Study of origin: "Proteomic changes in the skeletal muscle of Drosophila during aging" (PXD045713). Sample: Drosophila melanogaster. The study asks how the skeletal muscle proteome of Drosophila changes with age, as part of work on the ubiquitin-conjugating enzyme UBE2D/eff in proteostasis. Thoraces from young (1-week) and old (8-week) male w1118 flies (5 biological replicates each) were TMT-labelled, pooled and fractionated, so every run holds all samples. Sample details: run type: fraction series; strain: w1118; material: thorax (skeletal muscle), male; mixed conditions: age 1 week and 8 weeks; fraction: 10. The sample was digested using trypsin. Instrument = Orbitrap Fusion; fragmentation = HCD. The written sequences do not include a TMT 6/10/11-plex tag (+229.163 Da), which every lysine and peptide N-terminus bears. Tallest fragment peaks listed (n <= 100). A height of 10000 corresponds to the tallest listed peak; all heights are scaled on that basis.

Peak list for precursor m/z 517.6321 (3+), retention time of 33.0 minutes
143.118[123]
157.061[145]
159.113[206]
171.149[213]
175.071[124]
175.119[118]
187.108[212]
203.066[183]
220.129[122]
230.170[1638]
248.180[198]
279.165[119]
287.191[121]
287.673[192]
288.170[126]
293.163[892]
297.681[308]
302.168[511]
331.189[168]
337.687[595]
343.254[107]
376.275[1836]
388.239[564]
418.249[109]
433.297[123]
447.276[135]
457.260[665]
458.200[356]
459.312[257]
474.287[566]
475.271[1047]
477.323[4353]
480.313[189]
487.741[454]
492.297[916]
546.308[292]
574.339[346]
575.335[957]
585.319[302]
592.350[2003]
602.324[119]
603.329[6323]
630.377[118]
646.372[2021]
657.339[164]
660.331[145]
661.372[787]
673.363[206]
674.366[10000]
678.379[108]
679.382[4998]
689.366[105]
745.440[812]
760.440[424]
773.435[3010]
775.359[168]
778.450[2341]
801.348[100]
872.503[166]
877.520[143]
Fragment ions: 159.113 int VS-CO, 175.071 int SD-CO, 187.108 int VS, 203.066 int SD, 230.170 whole tag, 287.191 b1, 287.673 y3-H2O++, 331.189 y4-H2O++, 376.275 y1, 388.239 b2, 447.276 a3, 457.260 b3-H2O, 459.312 y2-H2O, 475.271 b3, 477.323 y2, 574.339 y3-H2O, 575.335 a4, 585.319 b4-H2O, 592.350 y3, 603.329 b4, 646.372 a5, 657.339 b5-NH3, 661.372 y4-H2O, 674.366 b5, 679.382 y4, 745.440 a6, 760.440 y5-H2O, 773.435 b6, 778.450 y5, 872.503 b7, 877.520 y6
Likeliest peptide: GTSQAVVSDTK - high
Modified residues: only the fixed ones | Formula: C60[13C]8H117N15[15N]2O23 | Mass error: +1.8 ppm | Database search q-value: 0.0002 | Species: Drosophila melanogaster